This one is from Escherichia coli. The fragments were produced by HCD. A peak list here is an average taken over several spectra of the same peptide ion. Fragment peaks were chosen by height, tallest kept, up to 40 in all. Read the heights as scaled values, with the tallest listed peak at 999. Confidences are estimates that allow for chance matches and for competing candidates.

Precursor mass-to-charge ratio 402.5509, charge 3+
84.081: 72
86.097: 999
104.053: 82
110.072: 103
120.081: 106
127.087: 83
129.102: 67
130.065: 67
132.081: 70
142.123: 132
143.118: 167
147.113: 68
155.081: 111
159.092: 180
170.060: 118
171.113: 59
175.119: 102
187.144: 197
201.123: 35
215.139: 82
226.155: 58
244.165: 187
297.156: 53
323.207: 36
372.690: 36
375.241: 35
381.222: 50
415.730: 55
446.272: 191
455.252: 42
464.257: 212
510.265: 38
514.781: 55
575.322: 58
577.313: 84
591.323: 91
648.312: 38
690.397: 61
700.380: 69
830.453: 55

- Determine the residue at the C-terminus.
  R, arginine.

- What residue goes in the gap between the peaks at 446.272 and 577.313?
  The separation is 131.041, consistent with methionine (M) at residue mass 131.040.

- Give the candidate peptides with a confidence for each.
  ITPGM[+15.9949]LMASLR (confident, 98%)

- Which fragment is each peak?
  86.097 -> immonium L/I | 104.053 -> immonium M | 127.087 -> internal PG-CO | 155.081 -> internal PG | 175.119 -> y1 | 187.144 -> a2 | 201.123 -> internal SL | 215.139 -> b2 | 381.222 -> parent-CH4SO+++ | 446.272 -> y4 | 577.313 -> y5 | 690.397 -> y6 | 830.453 -> y8-CH4SO

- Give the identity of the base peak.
  Peak m/z 86.097 -> immonium L/I: the immonium ion of leucine or isoleucine.

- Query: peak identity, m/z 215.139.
  The peak at m/z 215.139 is b2: the first 2 residues (IT), charge 1+.

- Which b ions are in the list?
  b2.